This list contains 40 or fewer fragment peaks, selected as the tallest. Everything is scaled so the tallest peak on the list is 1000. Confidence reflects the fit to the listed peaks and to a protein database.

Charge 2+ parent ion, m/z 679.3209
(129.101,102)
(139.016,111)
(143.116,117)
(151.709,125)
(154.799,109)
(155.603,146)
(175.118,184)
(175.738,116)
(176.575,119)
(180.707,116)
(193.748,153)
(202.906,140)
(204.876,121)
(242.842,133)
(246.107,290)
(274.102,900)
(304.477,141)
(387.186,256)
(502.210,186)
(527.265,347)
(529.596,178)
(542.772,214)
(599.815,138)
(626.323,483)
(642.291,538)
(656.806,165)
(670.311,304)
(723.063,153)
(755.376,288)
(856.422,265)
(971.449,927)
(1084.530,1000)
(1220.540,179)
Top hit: (+57.02)-SELDTIDSQHR
Confidence in the match: uncertain, 55%
Not ruled out: SE(+57.02)LDTIDSQHR (outside chance, 15%)
These differ only in where the modification sits.
Marked peaks for the leading candidate: 175.118 = y1, 246.107 = a2, 274.102 = b2, 387.186 = b3, 502.210 = b4, 527.265 = y4, 542.772 = y9++, 642.291 = y5, 670.311 = precursor-H2O++, 755.376 = y6, 856.422 = y7, 971.449 = y8, 1084.530 = y9

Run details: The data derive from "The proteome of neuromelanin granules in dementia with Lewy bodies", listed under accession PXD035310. Organism of origin: Homo sapiens. Peptides were generated by digestion with trypsin. Instrument = Orbitrap Fusion Lumos; fragmentation = HCD.